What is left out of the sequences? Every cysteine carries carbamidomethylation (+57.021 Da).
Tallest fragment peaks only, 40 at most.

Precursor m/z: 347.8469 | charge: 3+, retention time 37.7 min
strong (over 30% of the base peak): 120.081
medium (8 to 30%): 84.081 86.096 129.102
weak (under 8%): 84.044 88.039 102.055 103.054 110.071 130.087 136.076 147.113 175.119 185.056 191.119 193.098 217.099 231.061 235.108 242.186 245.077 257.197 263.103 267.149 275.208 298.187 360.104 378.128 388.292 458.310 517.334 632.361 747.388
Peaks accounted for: 147.113 -> y_1 +K, 275.208 -> y_2 +K, 388.292 -> y_3 +I, 517.334 -> y_4 +E, 632.361 -> y_5 +D, 747.388 -> y_6 +D, 129.102 -> y_1-H2O, 130.087 -> y_1-NH3, 257.197 -> y_2-H2O, 267.149 -> a_2, 231.061 -> internal DD, 235.108 -> internal FD-CO, 242.186 -> internal IK, 245.077 -> internal DE, 263.103 -> internal FD, 360.104 -> internal DDE, 378.128 -> internal FDD, 84.044 -> immonium E-H2O, 84.081 -> immonium K-NH3, 86.096 -> immonium L/I, 88.039 -> immonium D, 102.055 -> immonium E, 120.081 -> immonium F
Proposed sequence: FFDDEIKK
ID confidence: confident, 99%
Other candidates: none in contention
Mods: none
Monoisotopic mass: 1040.5179 Da
Precursor mass error: +1.0 ppm
Matched intensity: 87%
Backbone bonds with an ion: 6 of 7
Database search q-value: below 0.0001
Observed mass: 1040.519 Da
Order not fixed by the main ion series: none

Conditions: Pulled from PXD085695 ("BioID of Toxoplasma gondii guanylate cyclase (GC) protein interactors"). The sample was obtained from Toxoplasma gondii RH. The sample: strain: RH; material: tachyzoites (purified from human foreskin fibroblasts); treatment: biotin 160 µM; time: 18 h; medium: D10 medium on human foreskin fibroblasts; extract: streptavidin pull-down of biotinylated proteins, on-bead trypsin digest. The protease here was trypsin. Acquisition instrument: Q Exactive.